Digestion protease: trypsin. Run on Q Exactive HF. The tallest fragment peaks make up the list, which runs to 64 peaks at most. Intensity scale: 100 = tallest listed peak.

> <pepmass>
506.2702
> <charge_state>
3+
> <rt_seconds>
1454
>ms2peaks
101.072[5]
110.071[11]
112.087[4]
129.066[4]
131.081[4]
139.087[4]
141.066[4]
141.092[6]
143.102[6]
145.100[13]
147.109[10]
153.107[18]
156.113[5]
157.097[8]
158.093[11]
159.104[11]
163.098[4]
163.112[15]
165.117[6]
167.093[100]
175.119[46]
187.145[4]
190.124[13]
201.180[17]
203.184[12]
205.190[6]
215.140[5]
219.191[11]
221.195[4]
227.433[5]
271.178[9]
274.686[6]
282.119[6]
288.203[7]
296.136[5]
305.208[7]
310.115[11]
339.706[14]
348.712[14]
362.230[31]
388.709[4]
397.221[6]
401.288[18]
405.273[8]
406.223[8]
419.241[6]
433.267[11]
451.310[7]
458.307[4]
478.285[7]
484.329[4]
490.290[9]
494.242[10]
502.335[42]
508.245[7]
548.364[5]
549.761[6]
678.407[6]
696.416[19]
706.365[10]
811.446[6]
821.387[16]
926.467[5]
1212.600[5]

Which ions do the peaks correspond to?
101.072 [int(AG-CO)], 110.071 [immonium H], 112.087 [immonium R-NH3], 129.066 [int(AG)], 158.093 [y1-NH3], 175.119 [y1], 187.145 [int(TL-CO)], 215.140 [int(TL)], 271.178 [y2-NH3], 282.119 [int(DH(cam)-CO)], 288.203 [y2], 296.136 [int(H(cam)T)], 310.115 [int(DH(cam))], 339.706 [y5-H2O^2+], 348.712 [y5^2+], 362.230 [b1], 397.221 [y6-H2O^2+], 401.288 [y3], 405.273 [a2], 406.223 [y6^2+], 433.267 [b2], 484.329 [y4-H2O], 490.290 [b3], 502.335 [y4], 508.245 [b7^2+], 549.761 [b8-H2O^2+], 678.407 [y5-H2O], 696.416 [y5], 706.365 [b5], 811.446 [y6], 821.387 [b6], 926.467 [y7]

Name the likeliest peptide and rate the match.
(itraq8)-GAGTDDH(cam)TLIR, probability 0.90

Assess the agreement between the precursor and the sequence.
Referenced to the computed m/z of 506.2722, the error is -4.0 ppm.

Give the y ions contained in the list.
y1, y2, y3, y4, y5, y6 and y7.